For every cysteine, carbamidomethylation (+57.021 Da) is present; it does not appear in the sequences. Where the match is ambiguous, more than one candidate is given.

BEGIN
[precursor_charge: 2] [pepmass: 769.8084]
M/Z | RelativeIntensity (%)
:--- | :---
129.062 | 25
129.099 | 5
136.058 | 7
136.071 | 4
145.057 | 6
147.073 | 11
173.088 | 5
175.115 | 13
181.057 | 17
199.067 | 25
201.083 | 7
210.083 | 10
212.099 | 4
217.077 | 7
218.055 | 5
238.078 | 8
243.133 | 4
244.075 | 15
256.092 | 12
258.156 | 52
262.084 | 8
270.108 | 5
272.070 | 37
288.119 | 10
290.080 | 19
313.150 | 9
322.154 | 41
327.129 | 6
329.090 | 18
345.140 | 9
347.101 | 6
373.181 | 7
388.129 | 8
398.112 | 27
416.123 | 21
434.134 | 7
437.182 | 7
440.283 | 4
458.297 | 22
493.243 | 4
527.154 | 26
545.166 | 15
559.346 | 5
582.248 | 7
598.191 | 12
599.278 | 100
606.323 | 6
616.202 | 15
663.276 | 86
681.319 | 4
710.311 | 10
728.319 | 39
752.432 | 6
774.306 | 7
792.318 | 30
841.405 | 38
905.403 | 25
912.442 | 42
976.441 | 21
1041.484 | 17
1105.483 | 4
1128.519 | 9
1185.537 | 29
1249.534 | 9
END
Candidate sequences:
1. ECGSEALEPEDM[Oxidation]R (firm, 99%)
PTMs: oxidation on M12 | Matched intensity: 68% | Bonds covered: 9 of 12 | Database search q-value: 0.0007 | Precursor neutral mass: 1537.602 Da | Residues whose order the peaks leave open: E1-C2, P9-E10, M12-R13
Matched peaks: y2-CH4SO 258.156; a2 262.084; int. SEA-H2O 270.108; b2-H2O 272.070; int. SEA 288.119; b2 290.080; y2 322.154; b3-H2O 329.090; int. GSEA 345.140; b3 347.101; y3-CH4SO 373.181; b4-H2O 416.123; b4 434.134; y3 437.182; b5-H2O 545.166; y5-CH4SO 599.278; b6-H2O 616.202; y5 663.276; y6-CH4SO 728.319; y6-H2O 774.306; y6 792.318; y7-CH4SO 841.405; y7 905.403; y8-CH4SO 912.442; y8 976.441; y9-CH4SO 1041.484; y9 1105.483; y10-CH4SO 1128.519; y11-CH4SO 1185.537; y11 1249.534

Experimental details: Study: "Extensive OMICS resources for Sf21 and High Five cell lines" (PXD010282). Organisms in this study: Spodoptera frugiperda and Trichoplusia ni. Recorded for this sample: strain: Sf21; material: cells; extract: tryptic peptides, high pH reversed-phase prefractionated; method: MaxQuant Andromeda peak list, HCD FTMS. Digestion protease: trypsin. Where isotope peaks gave a fragment's charge, it was converted to its singly charged m/z.